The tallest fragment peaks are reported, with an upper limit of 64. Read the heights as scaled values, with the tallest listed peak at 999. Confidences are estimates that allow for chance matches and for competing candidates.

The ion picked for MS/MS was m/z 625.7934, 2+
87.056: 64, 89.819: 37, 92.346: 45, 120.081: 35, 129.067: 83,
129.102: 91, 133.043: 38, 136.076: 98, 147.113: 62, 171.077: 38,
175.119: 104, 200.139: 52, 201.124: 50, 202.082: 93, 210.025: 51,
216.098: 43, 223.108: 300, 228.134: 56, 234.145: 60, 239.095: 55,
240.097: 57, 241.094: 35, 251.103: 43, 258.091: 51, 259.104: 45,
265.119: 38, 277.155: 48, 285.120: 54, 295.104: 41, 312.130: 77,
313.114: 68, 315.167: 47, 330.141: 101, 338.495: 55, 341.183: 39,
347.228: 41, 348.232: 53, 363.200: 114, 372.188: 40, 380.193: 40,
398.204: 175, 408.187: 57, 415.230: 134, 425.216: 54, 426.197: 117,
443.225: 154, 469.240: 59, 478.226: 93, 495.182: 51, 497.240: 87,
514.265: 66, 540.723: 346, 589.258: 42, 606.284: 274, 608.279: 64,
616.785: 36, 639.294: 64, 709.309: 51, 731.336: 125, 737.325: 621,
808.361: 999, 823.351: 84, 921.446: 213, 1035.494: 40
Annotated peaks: 175.119 y1; 363.200 y3; 478.226 y4; 606.284 y5; 737.325 y6; 808.361 y7; 921.446 y8; 1035.494 y9; 129.067 b2; 216.098 b3; 330.141 b4; 443.225 b5; 514.265 b6; 589.258 y5-NH3; 312.130 b4-H2O; 313.114 b4-NH3; 425.216 b5-H2O; 426.197 b5-NH3; 497.240 b6-NH3; 415.230 a5; 616.785 prec-H2O(2+); 200.139 int. NL-CO; 202.082 int. SN; 228.134 int. NL; 241.094 int. GSN-H2O; 259.104 int. GSN; 315.167 int. SNL; 372.188 int. GSNL; 87.056 immonium N
Potential peptides:
  AGSNLAMQDTSR (confidence 0.99)
Modifications: none
Protein: Probable carboxypeptidase X1 (CPXM1, Q96SM3)
Residues: 537-548
Organism: Homo sapiens
Measured neutral mass: 1249.572 Da
Termini: one end was not made by the enzyme
Order not fixed by the main ion series: A1-G2, T10-S11

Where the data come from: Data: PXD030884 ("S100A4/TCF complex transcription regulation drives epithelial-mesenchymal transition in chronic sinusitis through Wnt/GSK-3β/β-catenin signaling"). Sample origin: Homo sapiens. The sample: material: nasal mucosa tissue; clinical group: chronic rhinosinusitis. Digestion: trypsin. Fragment spectra were generated by HCD and measured on Q Exactive HF.